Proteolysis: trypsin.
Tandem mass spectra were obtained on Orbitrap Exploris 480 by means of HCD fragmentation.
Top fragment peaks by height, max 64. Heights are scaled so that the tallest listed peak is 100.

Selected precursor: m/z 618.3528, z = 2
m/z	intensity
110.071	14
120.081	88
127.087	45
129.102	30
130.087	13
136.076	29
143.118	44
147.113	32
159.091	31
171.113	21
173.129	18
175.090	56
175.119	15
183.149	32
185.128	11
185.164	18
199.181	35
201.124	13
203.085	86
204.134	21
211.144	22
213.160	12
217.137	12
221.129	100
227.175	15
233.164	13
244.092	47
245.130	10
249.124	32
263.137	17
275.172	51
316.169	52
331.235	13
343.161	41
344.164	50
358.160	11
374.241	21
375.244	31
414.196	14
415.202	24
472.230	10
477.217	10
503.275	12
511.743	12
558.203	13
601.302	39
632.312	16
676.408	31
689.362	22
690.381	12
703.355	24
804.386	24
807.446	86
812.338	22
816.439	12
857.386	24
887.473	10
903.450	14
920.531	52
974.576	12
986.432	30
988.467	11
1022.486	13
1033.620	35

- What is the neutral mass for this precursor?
  A neutral mass of 1234.691 Da follows from (m/z − 1.00728) × 2.

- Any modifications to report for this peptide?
  No.

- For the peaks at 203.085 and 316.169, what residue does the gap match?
  The difference is 113.084, which corresponds to leucine or isoleucine (L/I), residue mass 113.084.

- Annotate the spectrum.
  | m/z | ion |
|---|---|
| 147.113 | y1+ |
| 331.235 | y3+ |
| 676.408 | y6+ |
| 807.446 | y7+ |
| 920.531 | y8+ |
| 1033.620 | y9+ |
| 203.085 | b2+ |
| 316.169 | b3+ |
| 129.102 | y1-H2O+ |
| 130.087 | y1-NH3+ |
| 201.124 | y2-NH3+ |
| 175.090 | a2+ |
| 477.217 | internal IMTM |

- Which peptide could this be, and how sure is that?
  AMLIMTMLLAK
Confidence: near certain, 99%
Also possible: none in contention